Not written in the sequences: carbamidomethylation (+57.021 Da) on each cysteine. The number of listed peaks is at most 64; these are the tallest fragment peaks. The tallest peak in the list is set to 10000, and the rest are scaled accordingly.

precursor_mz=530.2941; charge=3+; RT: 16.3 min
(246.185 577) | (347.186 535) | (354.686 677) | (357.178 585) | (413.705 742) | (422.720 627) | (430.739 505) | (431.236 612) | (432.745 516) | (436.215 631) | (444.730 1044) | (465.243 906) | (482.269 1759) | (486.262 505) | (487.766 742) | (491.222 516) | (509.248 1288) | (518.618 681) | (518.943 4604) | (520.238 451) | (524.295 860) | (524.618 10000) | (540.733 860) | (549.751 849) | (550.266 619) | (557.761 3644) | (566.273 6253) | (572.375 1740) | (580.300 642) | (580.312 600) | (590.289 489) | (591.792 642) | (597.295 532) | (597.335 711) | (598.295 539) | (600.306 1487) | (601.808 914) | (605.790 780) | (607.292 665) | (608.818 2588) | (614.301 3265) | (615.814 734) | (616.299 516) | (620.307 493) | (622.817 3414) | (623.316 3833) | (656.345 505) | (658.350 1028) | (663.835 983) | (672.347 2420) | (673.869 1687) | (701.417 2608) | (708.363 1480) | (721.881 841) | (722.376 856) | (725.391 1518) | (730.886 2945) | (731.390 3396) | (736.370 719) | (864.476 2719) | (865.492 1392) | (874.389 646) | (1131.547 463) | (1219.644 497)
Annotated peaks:
246.185	y2
572.375	y5
701.417	y6
864.476	y7
432.745	y7(2+)
673.869	y11(2+)
730.886	y12(2+)
597.335	b5
725.391	b6
444.730	b7(2+)
509.248	b8(2+)
1131.547	b9
566.273	b9(2+)
622.817	b10(2+)
672.347	b11(2+)
721.881	b12(2+)
487.766	y8-H2O(2+)
722.376	y12-NH3(2+)
580.312	b5-NH3
708.363	b6-NH3
354.686	b6-NH3(2+)
436.215	b7-NH3(2+)
557.761	b9-NH3(2+)
614.301	b10-NH3(2+)
663.835	b11-NH3(2+)
524.295	precursor-H2O(3+)
524.618	precursor-NH3(3+)
357.178	internal ENI
520.238	internal YENI
623.316	b10(2+) iso1
731.390	y12(2+) iso1
Assignment: KNKPEQYENIVVK
Assignment confidence: 0.99
Next best: -
Calculated monoisotopic mass: 1587.8621 Da; Precursor error: -1.0 ppm; Bond coverage: 10 of 12; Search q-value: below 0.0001; Protein match: Transporter, hydrophobe/amphiphile efflux-1 (HAE1) family (NU08_2590, A0A444VXF5); Precursor neutral mass: 1587.860 Da

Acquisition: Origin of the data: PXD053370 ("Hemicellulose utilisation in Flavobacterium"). Species of origin: Flavobacterium sp. F52. Sample conditions: strain: DSM2064 (UW101); material: whole cells; medium: minimal A medium with xyloglucan. Protease for the digest: trypsin. Which instrument? Orbitrap Fusion.